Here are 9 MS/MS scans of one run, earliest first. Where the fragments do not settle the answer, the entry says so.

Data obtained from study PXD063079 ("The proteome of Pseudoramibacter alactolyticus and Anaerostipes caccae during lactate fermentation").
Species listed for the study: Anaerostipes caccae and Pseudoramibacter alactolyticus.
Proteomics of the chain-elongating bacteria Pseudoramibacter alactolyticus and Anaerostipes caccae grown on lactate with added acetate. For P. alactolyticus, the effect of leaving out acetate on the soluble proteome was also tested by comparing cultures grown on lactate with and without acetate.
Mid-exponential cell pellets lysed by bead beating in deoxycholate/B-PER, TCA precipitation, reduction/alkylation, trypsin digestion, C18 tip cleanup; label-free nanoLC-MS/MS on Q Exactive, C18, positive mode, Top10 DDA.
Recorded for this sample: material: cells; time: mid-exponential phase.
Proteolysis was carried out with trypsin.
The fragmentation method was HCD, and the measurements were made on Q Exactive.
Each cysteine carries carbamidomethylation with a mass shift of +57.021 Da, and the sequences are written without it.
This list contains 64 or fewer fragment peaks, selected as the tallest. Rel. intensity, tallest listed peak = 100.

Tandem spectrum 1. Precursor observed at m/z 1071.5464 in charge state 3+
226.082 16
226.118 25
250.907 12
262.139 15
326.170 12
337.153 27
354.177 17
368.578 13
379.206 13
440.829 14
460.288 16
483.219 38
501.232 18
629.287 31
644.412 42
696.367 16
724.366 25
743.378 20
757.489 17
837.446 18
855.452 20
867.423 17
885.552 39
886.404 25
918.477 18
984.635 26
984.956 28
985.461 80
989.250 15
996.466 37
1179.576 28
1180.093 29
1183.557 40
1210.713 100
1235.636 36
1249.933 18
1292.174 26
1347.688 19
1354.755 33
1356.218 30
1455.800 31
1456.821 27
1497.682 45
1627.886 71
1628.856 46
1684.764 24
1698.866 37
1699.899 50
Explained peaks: y4 at 460.288 | y6 +AL at 644.412 | y7 +I at 757.489 | y8 +Q at 885.552 | y9 +V at 984.635 | y11 +PE at 1210.713 | y13 +GS at 1354.755 | y14 +T at 1455.800 | y16 +GD at 1627.886 | y18++ +HA at 918.477 | y24++ at 1235.636 | y25++ +I at 1292.174 | y26++ +Q at 1356.218 | b4 at 501.232 | b5 +Q at 629.287 | b7 +II at 855.452 | y26-NH3++ at 1347.688 | b2-H2O at 226.082 | b3-H2O at 354.177 | b4-H2O at 483.219 | b6-H2O at 724.366 | b7-H2O at 837.446 | int PEV at 326.170
Peptide candidates:
- ENKEQIIAEYGTHAGDTGSPEVQIALLTAR via the M+1 peak, probability 90%
PTMs: none
Monoisotopic mass: 3210.6157 Da
Bond coverage: 14 of 29
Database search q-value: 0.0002
Organism: Pseudoramibacter alactolyticus

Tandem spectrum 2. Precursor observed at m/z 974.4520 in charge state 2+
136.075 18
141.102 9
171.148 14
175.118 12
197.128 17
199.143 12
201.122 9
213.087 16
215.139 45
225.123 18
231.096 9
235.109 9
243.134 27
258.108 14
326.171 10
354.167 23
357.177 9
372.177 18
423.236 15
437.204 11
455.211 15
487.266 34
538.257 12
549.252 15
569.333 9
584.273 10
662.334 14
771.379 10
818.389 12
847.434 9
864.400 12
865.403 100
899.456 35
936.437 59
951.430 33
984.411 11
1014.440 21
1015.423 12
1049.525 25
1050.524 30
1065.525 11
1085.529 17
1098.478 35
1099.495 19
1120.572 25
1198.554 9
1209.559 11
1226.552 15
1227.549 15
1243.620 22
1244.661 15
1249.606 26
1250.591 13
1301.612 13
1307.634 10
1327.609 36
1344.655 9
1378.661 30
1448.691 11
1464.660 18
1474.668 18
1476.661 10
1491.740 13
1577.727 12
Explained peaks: y5 at 549.252 | y6 +L at 662.334 | y8 +SD at 864.400 | y9 +S at 951.430 | y11 +QF at 1226.552 | y12 +T at 1327.609 | y13 +F at 1474.668 | b2 +EL at 243.134 | b3 +E at 372.177 | b2-H2O at 225.123 | b3-H2O at 354.167 | b4-H2O at 455.211 | a2 at 215.139 | y8 isotope at 865.403 | y11 isotope at 1227.549
Peptide candidates:
- ELETFTQFSSDLDDATK via the M+1 peak, probability 99%
PTMs: none
Monoisotopic mass: 1945.8793 Da
Bond coverage: 9 of 16
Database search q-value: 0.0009
Organism: Pseudoramibacter alactolyticus

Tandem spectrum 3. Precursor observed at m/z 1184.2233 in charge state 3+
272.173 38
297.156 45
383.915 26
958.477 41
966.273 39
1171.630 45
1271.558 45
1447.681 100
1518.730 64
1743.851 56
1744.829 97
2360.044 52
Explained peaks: y9 at 958.477 | y14 at 1447.681 | y15 +A at 1518.730 | y17 +PQ at 1743.851 | int PQA at 297.156
Peptide candidates:
- DIWSCNLAECAMLAGLPQAPSAYAPNAHYSAAK via the M+2 peak, probability 55%

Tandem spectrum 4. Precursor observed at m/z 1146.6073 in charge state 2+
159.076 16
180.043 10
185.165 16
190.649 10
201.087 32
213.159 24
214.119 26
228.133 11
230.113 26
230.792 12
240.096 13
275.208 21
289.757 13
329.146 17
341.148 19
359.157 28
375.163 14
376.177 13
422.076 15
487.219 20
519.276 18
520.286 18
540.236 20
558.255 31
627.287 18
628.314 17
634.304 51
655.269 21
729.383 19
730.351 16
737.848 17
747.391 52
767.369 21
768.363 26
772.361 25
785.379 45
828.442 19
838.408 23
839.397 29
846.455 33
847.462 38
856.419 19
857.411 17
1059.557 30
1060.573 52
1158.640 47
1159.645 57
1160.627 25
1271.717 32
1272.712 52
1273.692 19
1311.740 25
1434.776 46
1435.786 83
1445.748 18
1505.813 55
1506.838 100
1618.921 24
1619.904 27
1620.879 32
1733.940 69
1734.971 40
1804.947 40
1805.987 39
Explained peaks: y2 +KK at 275.208 | y4 +ED at 519.276 | y5 +D at 634.304 | y6 +I at 747.391 | y7 +V at 846.455 | y9 +NV at 1059.557 | y10 +V at 1158.640 | y11 +I at 1271.717 | y12 +Y at 1434.776 | y13 +A at 1505.813 | y14 +L at 1618.921 | b2 +SA at 159.076 | b3 +A at 230.113 | b4 +E at 359.157 | b5 +Q at 487.219 | b6 +A at 558.255 | b8 +NL at 785.379 | b9 +A at 856.419 | y6-H2O at 729.383 | y6-NH3 at 730.351 | y7-H2O at 828.442 | b4-H2O at 341.148 | b6-H2O at 540.236 | b7-NH3 at 655.269 | b8-H2O at 767.369 | b8-NH3 at 768.363 | b9-H2O at 838.408 | b9-NH3 at 839.397 | int IV-CO at 185.165 | int AE at 201.087 | int IV at 213.159 | int VN at 214.119 | int NL at 228.133 | int AEQ at 329.146 | y7 isotope at 847.462 | y10 isotope at 1159.645 | y11 isotope at 1272.712 | y12 isotope at 1435.786
Peptide candidates:
- SAAEQANLAYIVNVVIDEDKK via the M+2 peak, probability 99%
PTMs: none
Monoisotopic mass: 2289.1852 Da
Bond coverage: 16 of 20
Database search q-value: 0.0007
Organism: Pseudoramibacter alactolyticus

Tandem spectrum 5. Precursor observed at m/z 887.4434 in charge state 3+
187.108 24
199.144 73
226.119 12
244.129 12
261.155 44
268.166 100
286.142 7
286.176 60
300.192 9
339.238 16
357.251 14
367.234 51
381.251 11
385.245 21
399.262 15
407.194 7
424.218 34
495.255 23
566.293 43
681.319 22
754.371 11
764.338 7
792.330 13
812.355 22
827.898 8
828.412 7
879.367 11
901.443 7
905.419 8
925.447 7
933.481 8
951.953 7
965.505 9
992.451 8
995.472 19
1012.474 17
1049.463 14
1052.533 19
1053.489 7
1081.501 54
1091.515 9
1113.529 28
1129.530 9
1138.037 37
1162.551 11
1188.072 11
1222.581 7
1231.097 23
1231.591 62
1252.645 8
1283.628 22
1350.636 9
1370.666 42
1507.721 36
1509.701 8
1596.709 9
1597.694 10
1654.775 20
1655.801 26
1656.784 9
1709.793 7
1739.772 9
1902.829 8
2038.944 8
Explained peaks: y2 +NK at 261.155 | y3 +Y at 424.218 | y4 +A at 495.255 | y5 +A at 566.293 | y6 +D at 681.319 | y7 +M at 812.355 | y8 +L at 925.447 | y9 +S at 1012.474 | y10 +T at 1113.529 | y12 +GI at 1283.628 | y13 +S at 1370.666 | y14 +H at 1507.721 | y14++ at 754.371 | y15 +F at 1654.775 | y15++ at 827.898 | y16++ +F at 901.443 | y17++ +T at 951.953 | y18++ +S at 995.472 | y20++ +GD at 1081.501 | y21++ +I at 1138.037 | y23++ +SV at 1231.097 | b2 +VV at 199.144 | b3 +S at 286.176 | b4 +V at 385.245 | y2-NH3 at 244.129 | y3-NH3 at 407.194 | y21-NH3++ at 1129.530 | y23-NH3++ at 1222.581 | b3-H2O at 268.166 | b4-H2O at 367.234 | a4 at 357.251 | int VS at 187.108 | int IGD at 286.142 | int SVI at 300.192 | int VSVI at 399.262 | y23++ isotope at 1231.591
Peptide candidates:
- VVSVIGDSTFFHSGITSLMDAAYNK via the M+1 peak, probability 99%
PTMs: none
Monoisotopic mass: 2658.3000 Da
Bond coverage: 20 of 24
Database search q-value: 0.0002
Organism: Pseudoramibacter alactolyticus

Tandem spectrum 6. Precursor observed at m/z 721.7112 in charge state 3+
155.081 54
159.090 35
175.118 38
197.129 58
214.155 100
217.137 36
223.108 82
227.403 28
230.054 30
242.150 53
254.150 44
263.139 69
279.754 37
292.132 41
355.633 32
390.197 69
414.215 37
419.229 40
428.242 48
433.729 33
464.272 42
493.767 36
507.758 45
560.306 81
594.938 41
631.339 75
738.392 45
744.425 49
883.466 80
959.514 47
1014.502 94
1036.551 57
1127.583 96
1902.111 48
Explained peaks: y3 +KEN at 390.197 | y5 +GL at 560.306 | y6 +A at 631.339 | y7 +L at 744.425 | b2 +QL at 242.150 | b7 at 883.466 | b8 +M at 1014.502 | b8++ at 507.758 | b9 +L at 1127.583 | b7-NH3++ at 433.729 | a2 at 214.155
Peptide candidates:
- QLDRIEQMLYQLAGLKEN via the M+1 peak, probability 55%
- QLDRIEQMLYQ[Deamidated]LAGLKEN, probability 35%
A deamidated peptide is hard to tell from a heavier isotope of the unmodified one.
Organism: Pseudoramibacter alactolyticus

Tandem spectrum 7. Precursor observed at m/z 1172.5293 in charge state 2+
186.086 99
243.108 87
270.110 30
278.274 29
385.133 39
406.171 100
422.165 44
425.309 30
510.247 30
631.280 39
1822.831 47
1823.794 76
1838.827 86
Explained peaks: y17 at 1838.827 | b2 +NA at 186.086 | b3 +G at 243.108 | b4 +Y at 406.171 | int PGD at 270.110 | int PGDD at 385.133
Peptide candidates:
- NAGYVPGDDFVLAM[Oxidation]DAAASEWK via the M+1 peak, probability 30%
- NAGYVP[Oxidation]GDDFVLAMDAAASEWK via the M+1 peak, probability 25%
The fragments leave the site open.

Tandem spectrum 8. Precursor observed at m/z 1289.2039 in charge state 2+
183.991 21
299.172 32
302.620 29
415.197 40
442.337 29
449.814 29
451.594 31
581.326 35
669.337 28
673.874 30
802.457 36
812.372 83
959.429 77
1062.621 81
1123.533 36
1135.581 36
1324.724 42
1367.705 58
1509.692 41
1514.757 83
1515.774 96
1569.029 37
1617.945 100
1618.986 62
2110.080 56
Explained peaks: y10 at 1062.621 | y15 at 1617.945 | b3 +NLA at 299.172 | b7 at 812.372 | b8 +F at 959.429 | b12 at 1367.705 | b13 +F at 1514.757
Peptide candidates:
- NLANFHDFPVVIFPSFTVLSAIK via the M+1 peak, probability 60%

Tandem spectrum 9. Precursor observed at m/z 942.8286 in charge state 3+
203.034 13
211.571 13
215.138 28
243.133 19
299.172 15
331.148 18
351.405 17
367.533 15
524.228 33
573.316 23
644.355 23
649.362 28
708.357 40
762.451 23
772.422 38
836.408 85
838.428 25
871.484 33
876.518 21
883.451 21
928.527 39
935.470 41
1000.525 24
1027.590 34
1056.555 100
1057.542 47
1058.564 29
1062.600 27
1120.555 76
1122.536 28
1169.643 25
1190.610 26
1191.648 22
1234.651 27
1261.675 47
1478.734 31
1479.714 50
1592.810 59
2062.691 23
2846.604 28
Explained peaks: y4 at 524.228 | y6 +AL at 708.357 | y7 +Q at 836.408 | y8 +V at 935.470 | y10 +GQ at 1120.555 | b2 +EI at 243.133 | b6 at 649.362 | b7 +I at 762.451 | b12 at 1261.675 | b14 +CG at 1478.734 | y5-CH4SO at 573.316 | y6-CH4SO at 644.355 | y10-CH4SO at 1056.555 | y11-CH4SO at 1169.643 | a2 at 215.138 | int LGQ at 299.172
Peptide candidates:
- EILGVHIIGEEACGLLGQVQALMAM[Oxidation]R via the M+2 peak, probability 45%
- EILGVHIIGEEACGLLGQVQALM[Oxidation]AMR via the M+2 peak, probability 45%
The fragments leave the site open.
Organism: Pseudoramibacter alactolyticus